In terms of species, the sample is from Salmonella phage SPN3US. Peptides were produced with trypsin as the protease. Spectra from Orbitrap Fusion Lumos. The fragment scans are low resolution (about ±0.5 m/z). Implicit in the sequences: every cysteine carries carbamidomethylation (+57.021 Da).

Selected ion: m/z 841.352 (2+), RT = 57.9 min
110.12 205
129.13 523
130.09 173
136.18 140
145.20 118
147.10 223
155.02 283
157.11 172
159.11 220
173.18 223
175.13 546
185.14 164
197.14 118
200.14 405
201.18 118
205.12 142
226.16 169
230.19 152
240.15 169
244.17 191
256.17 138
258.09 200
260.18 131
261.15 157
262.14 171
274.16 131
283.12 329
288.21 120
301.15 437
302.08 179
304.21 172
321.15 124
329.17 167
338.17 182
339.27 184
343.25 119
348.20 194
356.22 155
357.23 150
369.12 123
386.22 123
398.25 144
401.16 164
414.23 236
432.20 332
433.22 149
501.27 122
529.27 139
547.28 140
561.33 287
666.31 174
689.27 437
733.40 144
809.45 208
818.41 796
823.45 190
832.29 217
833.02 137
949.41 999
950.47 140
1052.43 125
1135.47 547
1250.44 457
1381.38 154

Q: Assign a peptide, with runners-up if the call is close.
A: GAATMDWMEQEQER
Reliability: confident

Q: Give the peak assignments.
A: 129.13: b2, 157.11: y1-H2O, 159.11: immonium W, 175.13: y1, 200.14: b3, 283.12: b4-H2O, 301.15: b4, 304.21: y2, 414.23: b5-H2O or y3-H2O, 432.20: y3 or b5, 529.27: b6-H2O, 547.28: b6, 561.33: y4, 689.27: y5, 733.40: b7, 818.41: y6, 832.29: precursor-H2O++, 949.41: y7, 950.47: y7 iso1, 1135.47: y8, 1250.44: y9 or b11

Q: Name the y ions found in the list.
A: y1, y2, y4, y5, y6, y7 and y8.

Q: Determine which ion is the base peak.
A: m/z 949.41: y7, the last 7 residues (MEQEQER), charge 1+.

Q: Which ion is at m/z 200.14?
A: Peak at m/z 200.14, assigned b3: the first 3 residues (GAA), charge 1+.